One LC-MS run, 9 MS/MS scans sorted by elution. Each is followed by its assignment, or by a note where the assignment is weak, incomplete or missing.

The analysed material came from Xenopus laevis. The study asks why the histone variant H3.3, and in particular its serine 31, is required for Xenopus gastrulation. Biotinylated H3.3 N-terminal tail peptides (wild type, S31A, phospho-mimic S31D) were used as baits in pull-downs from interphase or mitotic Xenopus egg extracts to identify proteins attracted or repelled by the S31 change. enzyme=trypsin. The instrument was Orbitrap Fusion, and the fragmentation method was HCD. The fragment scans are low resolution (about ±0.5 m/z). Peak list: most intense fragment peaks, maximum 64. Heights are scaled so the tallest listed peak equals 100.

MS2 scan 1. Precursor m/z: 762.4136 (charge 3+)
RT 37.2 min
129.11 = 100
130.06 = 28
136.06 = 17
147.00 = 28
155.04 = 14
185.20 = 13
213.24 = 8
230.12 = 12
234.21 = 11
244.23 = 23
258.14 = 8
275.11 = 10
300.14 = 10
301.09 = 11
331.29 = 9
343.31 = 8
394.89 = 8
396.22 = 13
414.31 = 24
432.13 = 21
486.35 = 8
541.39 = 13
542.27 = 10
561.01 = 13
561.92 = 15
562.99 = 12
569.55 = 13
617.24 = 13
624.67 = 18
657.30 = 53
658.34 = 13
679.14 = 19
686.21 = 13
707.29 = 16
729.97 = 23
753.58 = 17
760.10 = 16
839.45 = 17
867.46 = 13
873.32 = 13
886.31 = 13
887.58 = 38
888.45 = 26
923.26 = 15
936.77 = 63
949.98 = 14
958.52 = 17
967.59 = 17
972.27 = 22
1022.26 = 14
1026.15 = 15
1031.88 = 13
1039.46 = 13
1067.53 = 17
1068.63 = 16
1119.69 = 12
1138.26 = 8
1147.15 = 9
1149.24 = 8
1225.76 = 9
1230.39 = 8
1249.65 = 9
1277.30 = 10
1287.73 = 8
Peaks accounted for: 129.11 [y1-18], 147.00 [y1], 230.12 [b2], 331.29 [y3], 343.31 [b3], 396.22 [b4-18], 414.31 [b4], 541.39 [y5], 561.01 [b11-98^2], 624.67 [y11^2 or y17^3], 657.30 [b19-98^3], 686.21 [y19^3], 729.97 [p-98^3], 753.58 [y13^2], 839.45 [y15^2], 873.32 [b16^2], 887.58 [y17-98^2 or y16^2], 923.26 [y18-98^2], 936.77 [y17^2], 972.27 [y18^2], 1067.53 [y10], 1287.73 [a12]
Hits:
#1 KTIAPPTATRT(+79.97)PEAQTPLLAK (prob. 30%)
#2 KTIAPPT(+79.97)ATRTPEAQTPLLAK (prob. 25%)
#3 KTIAPPTATRTPEAQT(+79.97)PLLAK (prob. 25%)
#4 KTIAPPTAT(+79.97)RTPEAQTPLLAK (prob. 10%)
These differ only in where the modification sits.

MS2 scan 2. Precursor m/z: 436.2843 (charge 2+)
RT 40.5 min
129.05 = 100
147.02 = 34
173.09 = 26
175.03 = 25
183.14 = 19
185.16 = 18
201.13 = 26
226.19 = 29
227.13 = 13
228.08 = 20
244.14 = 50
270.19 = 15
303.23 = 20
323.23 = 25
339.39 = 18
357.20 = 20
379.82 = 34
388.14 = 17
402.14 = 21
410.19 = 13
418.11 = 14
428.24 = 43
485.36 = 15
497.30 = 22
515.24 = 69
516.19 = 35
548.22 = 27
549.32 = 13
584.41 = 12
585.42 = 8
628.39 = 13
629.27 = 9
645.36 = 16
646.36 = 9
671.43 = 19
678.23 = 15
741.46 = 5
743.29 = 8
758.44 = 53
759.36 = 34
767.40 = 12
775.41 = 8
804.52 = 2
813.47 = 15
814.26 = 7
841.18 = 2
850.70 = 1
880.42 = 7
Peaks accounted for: 129.05 [y1-18], 147.02 [y1], 173.09 [a2], 183.14 [b2-18], 201.13 [b2], 226.19 [y2-18], 244.14 [y2], 270.19 [b3-18], 357.20 [y3], 379.82 [y7^2], 428.24 [p-17^2], 485.36 [y4], 497.30 [b5-18], 515.24 [b5], 584.41 [y5], 628.39 [b6], 671.43 [y6], 741.46 [y7-17], 758.44 [y7]
Hits:
#1 ISSVKIPK (prob. 99%)

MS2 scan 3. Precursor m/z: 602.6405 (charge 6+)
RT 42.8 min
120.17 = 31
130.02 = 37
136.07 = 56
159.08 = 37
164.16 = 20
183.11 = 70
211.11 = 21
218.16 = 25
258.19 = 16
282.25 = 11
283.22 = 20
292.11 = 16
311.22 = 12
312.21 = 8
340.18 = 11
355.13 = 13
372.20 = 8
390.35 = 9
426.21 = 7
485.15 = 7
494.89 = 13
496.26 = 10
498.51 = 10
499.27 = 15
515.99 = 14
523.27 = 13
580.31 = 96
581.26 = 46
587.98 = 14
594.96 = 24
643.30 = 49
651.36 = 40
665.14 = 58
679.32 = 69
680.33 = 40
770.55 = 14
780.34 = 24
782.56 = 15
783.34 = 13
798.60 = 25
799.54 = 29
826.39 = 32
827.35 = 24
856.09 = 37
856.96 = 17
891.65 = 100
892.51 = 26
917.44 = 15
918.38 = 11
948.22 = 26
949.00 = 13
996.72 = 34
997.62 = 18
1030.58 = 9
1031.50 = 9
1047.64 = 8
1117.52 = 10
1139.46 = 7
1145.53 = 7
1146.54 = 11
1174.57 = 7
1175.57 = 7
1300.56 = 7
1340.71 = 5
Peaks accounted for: 120.17 [imm. F], 136.07 [imm. Y], 159.08 [b3^2], 496.26 [y8^2], 594.96 [b10^2], 651.36 [b11^2], 782.56 [b7-18], 891.65 [y15^2], 1145.53 [y20-18^2], 1300.56 [b23-18^2]
Hits:
#1 NSDLIRTMEQINLALNEGSYNIQFNELAIER selected as M+2 (prob. 50%)

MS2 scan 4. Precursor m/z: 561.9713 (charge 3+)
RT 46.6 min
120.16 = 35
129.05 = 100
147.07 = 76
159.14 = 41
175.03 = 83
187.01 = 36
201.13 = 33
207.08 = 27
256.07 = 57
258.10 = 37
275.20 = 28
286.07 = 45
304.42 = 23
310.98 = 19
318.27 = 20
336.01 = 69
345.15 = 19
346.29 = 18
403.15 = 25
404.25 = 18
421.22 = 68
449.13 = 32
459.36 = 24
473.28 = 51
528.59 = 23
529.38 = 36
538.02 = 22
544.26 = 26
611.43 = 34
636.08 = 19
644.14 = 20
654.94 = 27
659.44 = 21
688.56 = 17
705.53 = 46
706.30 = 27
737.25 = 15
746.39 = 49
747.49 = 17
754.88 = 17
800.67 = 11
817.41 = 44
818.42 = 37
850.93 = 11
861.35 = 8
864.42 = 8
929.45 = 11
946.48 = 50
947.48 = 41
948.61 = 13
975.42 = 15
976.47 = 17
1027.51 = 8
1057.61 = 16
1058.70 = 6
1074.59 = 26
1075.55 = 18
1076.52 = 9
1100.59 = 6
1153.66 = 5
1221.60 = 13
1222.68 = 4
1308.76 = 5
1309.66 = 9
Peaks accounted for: 120.16 [imm. F], 129.05 [y1-18], 147.07 [y1], 175.03 [b2], 256.07 [b3-18], 258.10 [y2-17], 275.20 [y2], 459.36 [y4], 538.02 [y10^2], 611.43 [y11^2], 654.94 [y12^2], 659.44 [y6], 705.53 [y13^2], 737.25 [b7], 746.39 [y7], 747.49 [y7 iso1], 754.88 [y14^2], 817.41 [y8], 929.45 [y9-17], 946.48 [y9], 1074.59 [y10], 1075.55 [y10 iso1], 1221.60 [y11], 1222.68 [y11 iso1], 1308.76 [y12]
Hits:
#1 SSVTSFQEASSLLAKK selected as M+1 (prob. 99%)

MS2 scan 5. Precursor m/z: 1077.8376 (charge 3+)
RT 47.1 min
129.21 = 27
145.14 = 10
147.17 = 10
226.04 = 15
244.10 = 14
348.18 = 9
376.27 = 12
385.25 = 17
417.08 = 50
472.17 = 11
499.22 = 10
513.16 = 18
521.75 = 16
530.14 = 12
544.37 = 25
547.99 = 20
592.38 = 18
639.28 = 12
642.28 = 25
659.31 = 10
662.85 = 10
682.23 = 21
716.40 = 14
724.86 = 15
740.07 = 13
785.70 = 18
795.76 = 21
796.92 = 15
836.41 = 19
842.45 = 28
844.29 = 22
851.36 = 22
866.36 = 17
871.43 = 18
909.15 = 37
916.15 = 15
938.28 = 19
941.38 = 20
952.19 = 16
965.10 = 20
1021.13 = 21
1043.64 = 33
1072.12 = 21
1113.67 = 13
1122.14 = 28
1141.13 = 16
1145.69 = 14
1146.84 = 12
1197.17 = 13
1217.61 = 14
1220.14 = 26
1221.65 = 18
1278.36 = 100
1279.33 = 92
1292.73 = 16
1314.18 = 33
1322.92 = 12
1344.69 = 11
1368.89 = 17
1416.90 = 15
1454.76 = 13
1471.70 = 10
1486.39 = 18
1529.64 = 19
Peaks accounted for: 147.17 [y1], 417.08 [b4], 521.75 [y10^2], 530.14 [b5-18], 544.37 [y5], 547.99 [b5], 642.28 [y6-17], 659.31 [y6], 716.40 [y7], 785.70 [b14^2], 842.45 [b15-18^2], 844.29 [y8], 851.36 [b15^2], 909.15 [b16^2], 941.38 [y9], 1043.64 [y29^3], 1145.69 [b21^2], 1278.36 [y24^2], 1486.39 [b28^2], 1529.64 [y15 or y28^2]
Hits:
#1 TADEMKPEGPEHFTMDGSDITPKGDQGVLK selected as M+1 (prob. 99%)

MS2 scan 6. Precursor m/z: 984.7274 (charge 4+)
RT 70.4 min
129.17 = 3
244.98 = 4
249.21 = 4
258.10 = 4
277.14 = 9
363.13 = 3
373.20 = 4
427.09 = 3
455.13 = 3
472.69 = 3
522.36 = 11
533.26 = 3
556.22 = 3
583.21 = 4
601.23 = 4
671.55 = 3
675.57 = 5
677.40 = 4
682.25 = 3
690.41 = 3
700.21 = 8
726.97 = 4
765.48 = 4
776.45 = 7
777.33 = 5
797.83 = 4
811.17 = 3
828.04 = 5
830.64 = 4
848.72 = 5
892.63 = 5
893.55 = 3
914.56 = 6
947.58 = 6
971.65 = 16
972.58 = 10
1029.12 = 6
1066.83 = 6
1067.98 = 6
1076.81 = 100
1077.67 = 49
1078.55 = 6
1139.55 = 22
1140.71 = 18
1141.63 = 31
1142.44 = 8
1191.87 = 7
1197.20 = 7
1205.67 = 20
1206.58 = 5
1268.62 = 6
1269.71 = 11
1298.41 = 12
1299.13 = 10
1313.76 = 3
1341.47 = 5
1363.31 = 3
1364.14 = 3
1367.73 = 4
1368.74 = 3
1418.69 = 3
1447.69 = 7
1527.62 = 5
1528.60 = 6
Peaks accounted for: 249.21 [a2], 277.14 [b2], 522.36 [y10^2], 671.55 [b12^2], 776.45 [y7], 914.56 [y17^2], 971.65 [y18^2], 1076.81 [y20^2], 1269.71 [y23^2], 1298.41 [y24^2], 1341.47 [b12], 1363.31 [b24^2], 1527.62 [b14]
Hits:
#1 FELPHQSTGTN(+0.98)QGEQEPINMMRPTPAPGLTAMAVQR (prob. 20%)
#2 FELPHQSTGTNQ(+0.98)GEQEPINMMRPTPAPGLTAMAVQR (prob. 20%)
#3 FELPHQSTGTNQGEQEPIN(+0.98)MMRPTPAPGLTAMAVQR (prob. 20%)
#4 FELPHQ(+0.98)STGTNQGEQEPINMMRPTPAPGLTAMAVQR (prob. 15%)
These differ only in where the modification sits.

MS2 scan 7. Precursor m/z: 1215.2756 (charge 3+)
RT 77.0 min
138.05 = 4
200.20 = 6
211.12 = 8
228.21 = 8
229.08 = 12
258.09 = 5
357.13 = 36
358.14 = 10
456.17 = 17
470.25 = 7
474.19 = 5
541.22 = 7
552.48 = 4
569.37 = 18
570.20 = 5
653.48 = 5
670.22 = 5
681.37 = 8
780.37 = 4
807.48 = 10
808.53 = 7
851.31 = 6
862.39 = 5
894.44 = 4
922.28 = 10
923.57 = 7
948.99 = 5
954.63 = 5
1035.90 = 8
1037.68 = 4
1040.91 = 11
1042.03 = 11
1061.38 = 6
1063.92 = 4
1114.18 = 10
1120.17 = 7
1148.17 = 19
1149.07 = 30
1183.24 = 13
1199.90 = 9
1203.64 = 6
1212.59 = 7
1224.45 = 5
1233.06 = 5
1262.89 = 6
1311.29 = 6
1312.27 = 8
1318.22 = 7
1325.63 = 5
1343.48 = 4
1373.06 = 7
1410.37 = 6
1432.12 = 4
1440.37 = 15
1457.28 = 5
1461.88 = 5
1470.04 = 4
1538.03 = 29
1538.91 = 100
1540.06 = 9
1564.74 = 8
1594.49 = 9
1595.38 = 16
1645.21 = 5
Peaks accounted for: 138.05 [y2^2], 211.12 [b2-18], 229.08 [b2], 258.09 [y2-17], 357.13 [b3], 358.14 [b3 iso1], 456.17 [b4], 474.19 [y4], 569.37 [b5], 570.20 [b5 iso1], 670.22 [y6], 807.48 [y7], 894.44 [b8], 922.28 [y8 or y15^2], 1148.17 [y19^2], 1311.29 [y22^2], 1538.03 [y26^2], 1594.49 [y27^2]
Hits:
#1 VEQVLPVEQVQVPEPERFELEMDDHPVAQQK selected as M+1 (prob. 95%)

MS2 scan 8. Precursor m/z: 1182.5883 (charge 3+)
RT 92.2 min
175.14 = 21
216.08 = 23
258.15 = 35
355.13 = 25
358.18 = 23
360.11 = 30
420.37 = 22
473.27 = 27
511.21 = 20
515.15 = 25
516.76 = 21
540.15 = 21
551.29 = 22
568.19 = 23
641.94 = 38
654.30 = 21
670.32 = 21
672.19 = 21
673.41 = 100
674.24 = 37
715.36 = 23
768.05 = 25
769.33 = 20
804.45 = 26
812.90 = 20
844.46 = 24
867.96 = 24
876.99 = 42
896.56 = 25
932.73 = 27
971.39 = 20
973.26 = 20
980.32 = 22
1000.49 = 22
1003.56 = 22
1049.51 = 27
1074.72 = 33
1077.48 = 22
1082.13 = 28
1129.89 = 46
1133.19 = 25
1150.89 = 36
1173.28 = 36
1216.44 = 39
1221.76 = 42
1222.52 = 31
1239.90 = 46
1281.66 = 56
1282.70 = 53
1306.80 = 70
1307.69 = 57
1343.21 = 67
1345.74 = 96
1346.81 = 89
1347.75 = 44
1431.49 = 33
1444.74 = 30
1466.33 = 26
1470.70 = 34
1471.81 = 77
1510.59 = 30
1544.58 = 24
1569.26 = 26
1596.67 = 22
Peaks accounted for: 258.15 [y4^2], 358.18 [y6^2], 473.27 [b5-18], 515.15 [y4], 673.41 [y12^2 or b7-18], 715.36 [y6], 804.45 [y14^2], 844.46 [y7], 932.73 [y18^2], 1003.56 [b10], 1221.76 [y24^2], 1306.80 [y26^2], 1345.74 [y12], 1346.81 [y12 iso1], 1444.74 [y13], 1470.70 [y29^2]
Hits:
#1 MSSQGISQIAVVMGSCTAGGAYVPAM(+15.99)ADESIIVRK selected as M+2 (prob. 90%)

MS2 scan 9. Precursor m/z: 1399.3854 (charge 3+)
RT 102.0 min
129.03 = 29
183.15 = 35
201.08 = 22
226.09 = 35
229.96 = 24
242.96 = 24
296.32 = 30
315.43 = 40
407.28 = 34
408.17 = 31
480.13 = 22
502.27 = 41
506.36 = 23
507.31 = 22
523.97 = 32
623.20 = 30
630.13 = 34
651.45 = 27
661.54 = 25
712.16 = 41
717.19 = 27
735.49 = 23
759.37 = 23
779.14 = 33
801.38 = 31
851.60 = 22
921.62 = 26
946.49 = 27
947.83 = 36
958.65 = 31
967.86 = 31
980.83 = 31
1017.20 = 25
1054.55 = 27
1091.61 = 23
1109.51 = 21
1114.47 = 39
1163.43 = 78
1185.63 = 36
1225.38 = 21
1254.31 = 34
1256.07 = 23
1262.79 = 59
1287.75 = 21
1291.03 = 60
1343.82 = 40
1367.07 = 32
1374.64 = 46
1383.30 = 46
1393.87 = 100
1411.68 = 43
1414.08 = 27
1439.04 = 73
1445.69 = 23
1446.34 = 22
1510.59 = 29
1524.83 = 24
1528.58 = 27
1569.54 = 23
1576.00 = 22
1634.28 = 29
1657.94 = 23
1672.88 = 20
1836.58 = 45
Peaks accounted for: 129.03 [y1-18], 242.96 [b2], 502.27 [y4], 523.97 [b5], 630.13 [y5], 717.19 [b7-17], 759.37 [y6], 1017.20 [y8], 1114.47 [y9], 1163.43 [y22^2], 1185.63 [y10], 1374.64 [b13], 1411.68 [y27^2], 1446.34 [b29-18^2], 1672.88 [y15], 1836.58 [y35^2]
Hits:
#1 QNAPIPLPVPFSLPTVPTPAAPTSEPSTTTAPEEEKPEEK selected as M+1 (prob. 90%)